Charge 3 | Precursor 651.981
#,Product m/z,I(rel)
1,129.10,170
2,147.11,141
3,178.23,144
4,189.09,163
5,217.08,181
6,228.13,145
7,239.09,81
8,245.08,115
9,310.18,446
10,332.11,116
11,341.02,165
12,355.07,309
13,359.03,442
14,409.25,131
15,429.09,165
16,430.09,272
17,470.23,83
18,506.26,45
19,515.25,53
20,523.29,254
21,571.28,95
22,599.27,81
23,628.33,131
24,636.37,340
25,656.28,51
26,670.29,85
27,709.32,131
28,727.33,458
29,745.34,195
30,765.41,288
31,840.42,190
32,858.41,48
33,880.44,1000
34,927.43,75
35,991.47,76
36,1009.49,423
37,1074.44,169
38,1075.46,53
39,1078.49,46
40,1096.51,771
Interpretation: ETKEEAGLSEDELNVYK, 0.99
Monoisotopic mass: 1952.9215 Da
Bonds covered: 10 of 16
Taxon: Trichoplusia ni
Precursor neutral mass: 1952.921 Da
Fragment assignments: 880.44: y7, 1096.51: y9, 727.33: b7-18, 310.18: y2, 1009.49: y8, 636.37: y5, 765.41: y6, 523.29: y4, 745.34: b7, 840.42: b8-18, 217.08: int. SE, 129.10: y1-18, 189.09: int. SE-28, 228.13: int. LN, 147.11: y1, 409.25: y3, 332.11: int. SED, 245.08: int. ED, 470.23: b4-18, 599.27: b5-18, 991.47: y8-18, 927.43: b9-18, 858.41: b8, 506.26: y4-17

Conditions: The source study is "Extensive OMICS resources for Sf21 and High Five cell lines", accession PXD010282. Species listed for the study: Spodoptera frugiperda and Trichoplusia ni. The sample: strain: High Five; material: cells; extract: tryptic peptides, high pH reversed-phase prefractionated; method: MaxQuant Andromeda peak list, HCD FTMS. The proteins were cleaved with trypsin. Note that fragments of known charge are reported as if singly charged.